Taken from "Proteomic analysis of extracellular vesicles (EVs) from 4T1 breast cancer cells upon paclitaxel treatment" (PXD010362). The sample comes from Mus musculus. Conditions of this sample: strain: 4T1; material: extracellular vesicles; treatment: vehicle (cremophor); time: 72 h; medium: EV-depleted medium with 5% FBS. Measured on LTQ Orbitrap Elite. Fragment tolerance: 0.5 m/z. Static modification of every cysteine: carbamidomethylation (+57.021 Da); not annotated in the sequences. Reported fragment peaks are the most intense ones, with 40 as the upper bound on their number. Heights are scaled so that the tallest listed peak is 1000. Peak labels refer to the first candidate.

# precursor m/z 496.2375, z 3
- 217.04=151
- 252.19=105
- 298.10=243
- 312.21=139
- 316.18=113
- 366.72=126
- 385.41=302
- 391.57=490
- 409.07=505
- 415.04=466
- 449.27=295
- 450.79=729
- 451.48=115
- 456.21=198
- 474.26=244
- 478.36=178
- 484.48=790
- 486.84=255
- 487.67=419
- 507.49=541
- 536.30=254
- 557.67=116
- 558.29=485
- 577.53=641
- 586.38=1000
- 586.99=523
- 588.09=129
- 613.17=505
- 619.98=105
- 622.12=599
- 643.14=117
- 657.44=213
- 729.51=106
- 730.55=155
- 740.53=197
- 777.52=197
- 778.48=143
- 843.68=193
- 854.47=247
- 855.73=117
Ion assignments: 586.38 y10^2; 450.79 y7^2; 622.12 y11^2; 507.49 y8^2; 391.57 y10^3; 558.29 y9^2; 415.04 y11^3; 449.27 y3; 536.30 y4; 474.26 b5; 298.10 b3-H2O; 456.21 b5-H2O; 217.04 a2; 312.21 y2; 316.18 b3
Interpretation: [Ammonia-loss]-CTAGTLHNLSHHR [0.99]
PTMs: ammonia loss on the N-terminus | Formula: C61H95N23O19S | Calculated mass: 1485.6895 Da | Bond coverage: 8 of 12 | From protein: Catenin beta-1 (Ctnnb1, Q02248) | Residues: 213-225 | Measured neutral mass: 1485.691 Da